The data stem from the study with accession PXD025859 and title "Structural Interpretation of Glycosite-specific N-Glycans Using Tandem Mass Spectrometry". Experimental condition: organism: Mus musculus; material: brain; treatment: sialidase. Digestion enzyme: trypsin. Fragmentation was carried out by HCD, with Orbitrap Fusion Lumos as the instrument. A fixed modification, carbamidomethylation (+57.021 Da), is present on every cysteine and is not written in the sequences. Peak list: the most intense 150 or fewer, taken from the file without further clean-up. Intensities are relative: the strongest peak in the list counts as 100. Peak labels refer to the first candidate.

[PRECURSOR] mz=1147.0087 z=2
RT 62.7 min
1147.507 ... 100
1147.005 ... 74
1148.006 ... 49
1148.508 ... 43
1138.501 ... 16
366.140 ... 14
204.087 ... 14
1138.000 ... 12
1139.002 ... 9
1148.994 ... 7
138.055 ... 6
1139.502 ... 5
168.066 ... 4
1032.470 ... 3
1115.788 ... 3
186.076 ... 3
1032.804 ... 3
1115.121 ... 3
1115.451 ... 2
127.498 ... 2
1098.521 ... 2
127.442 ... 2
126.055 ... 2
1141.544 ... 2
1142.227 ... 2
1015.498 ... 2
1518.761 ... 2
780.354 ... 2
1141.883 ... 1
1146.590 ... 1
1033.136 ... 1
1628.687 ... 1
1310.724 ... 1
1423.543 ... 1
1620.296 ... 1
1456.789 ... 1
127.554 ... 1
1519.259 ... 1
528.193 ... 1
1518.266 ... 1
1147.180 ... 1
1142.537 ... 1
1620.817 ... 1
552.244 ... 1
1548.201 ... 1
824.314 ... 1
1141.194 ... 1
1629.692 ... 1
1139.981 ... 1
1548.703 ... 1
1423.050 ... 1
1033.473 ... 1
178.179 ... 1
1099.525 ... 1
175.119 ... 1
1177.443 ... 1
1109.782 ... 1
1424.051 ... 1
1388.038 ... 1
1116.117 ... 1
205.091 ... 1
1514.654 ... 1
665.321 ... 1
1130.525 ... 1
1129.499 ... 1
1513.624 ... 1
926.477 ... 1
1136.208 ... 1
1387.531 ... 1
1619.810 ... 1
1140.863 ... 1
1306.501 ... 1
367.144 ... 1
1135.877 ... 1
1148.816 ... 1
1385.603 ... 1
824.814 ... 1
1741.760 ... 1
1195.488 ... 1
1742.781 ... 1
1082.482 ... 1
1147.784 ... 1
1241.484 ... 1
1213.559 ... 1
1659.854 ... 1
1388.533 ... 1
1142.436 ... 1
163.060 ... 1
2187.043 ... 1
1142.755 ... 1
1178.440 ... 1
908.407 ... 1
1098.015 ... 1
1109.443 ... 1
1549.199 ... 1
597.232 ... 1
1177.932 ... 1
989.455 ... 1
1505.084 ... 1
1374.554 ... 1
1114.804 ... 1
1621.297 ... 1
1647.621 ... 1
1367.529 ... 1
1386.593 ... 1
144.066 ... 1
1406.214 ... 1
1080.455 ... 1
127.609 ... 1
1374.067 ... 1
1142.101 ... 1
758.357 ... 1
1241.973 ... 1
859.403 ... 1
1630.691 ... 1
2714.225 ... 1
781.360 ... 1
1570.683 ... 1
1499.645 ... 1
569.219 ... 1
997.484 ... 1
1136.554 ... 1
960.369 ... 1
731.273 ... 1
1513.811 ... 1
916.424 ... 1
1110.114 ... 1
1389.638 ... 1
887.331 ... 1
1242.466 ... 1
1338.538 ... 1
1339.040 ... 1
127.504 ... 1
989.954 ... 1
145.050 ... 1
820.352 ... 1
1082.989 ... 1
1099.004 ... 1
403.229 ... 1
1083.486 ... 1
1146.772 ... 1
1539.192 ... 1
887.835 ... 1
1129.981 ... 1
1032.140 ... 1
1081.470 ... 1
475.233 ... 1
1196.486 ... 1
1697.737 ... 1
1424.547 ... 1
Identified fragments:
175.12  y1 +R
403.23  y3 +ID
926.48  y7
1098.52  y9 +GD
1213.56  y10 +D
1385.60  y12 +GD
1628.69  y14 +DQ
1741.76  y15 +I
989.46  y17^2 +HV
1082.48  y19^2 +GE
552.24  b5
665.32  b6 +I
780.35  b7 +D
908.41  b8 +Q
1080.46  b10 +GD
1195.49  b11 +D
1367.53  b13 +GD
1138.00  p-H2O^2
1147.01  p^2
781.36  b7+i
989.95  y17^2+i
1082.99  y19^2+i
1083.49  y19^2+2i
1099.53  y9+i
1138.50  p-H2O^2+i
1139.00  p-H2O^2+2i
1139.50  p-H2O^2+3i
1147.51  p^2+i
1148.01  p^2+2i
1148.51  p^2+3i
1196.49  b11+i
1629.69  y14+i
1630.69  y14+2i
ID: EGEHVIDQGDDGDNFYVIDR
P(correct): 99%
Mods: none
Chemical formula: C97H141N27O38
Precursor error: +4.3 ppm
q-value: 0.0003
Measured neutral mass: 2292.003 Da